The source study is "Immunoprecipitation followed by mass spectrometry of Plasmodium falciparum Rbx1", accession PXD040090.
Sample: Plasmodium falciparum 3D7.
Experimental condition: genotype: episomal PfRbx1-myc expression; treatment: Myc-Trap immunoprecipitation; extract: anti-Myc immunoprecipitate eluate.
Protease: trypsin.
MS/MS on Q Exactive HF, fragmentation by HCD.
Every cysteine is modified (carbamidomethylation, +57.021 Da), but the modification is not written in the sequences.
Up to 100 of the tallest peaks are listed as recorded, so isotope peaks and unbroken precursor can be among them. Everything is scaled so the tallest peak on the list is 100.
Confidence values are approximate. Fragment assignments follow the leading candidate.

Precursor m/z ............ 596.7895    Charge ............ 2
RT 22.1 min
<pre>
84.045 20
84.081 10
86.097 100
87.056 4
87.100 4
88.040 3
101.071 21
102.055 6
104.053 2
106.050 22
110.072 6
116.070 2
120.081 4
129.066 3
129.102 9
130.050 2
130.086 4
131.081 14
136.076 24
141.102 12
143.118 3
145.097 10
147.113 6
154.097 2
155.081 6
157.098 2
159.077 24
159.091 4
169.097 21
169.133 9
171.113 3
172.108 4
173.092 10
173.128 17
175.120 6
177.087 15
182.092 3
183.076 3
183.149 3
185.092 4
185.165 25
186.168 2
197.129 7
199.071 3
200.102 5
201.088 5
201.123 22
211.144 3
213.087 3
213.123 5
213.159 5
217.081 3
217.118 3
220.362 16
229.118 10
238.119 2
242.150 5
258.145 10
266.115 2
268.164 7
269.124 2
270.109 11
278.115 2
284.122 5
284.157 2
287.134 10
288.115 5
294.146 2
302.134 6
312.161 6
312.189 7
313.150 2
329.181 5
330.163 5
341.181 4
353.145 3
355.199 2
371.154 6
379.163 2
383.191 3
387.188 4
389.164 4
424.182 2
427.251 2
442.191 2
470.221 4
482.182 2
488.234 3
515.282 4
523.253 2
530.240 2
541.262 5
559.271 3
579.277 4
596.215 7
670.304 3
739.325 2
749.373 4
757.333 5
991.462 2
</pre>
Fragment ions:
84.045,E-H2O immonium
86.097,L/I immonium
87.100,L/I immonium+i
88.040,y1-H2O
101.071,Q immonium
102.055,E immonium
106.050,y1
131.081,a2
159.077,b2
177.087,y2
258.145,b3
284.122,int(ETA-H2O)
287.134,y3-H2O
302.134,int(ETA)
329.181,int(SIQ)
387.188,b4
389.164,int(TAES)
470.221,b5-H2O
488.234,b5
541.262,b6-H2O
559.271,b6
670.304,b7-H2O
757.333,b8-H2O
Likeliest peptide: SAVETAESIQAS - 0.99
Chemical formula: C48H81N13O22; Precursor mass error: +2.1 ppm; Bond coverage: 7 of 11; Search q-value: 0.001; Protein match: Pyruvate kinase (PF3D7_0626800, C6KTA4); Residues the ladder does not order: S1-A2, E7-Q10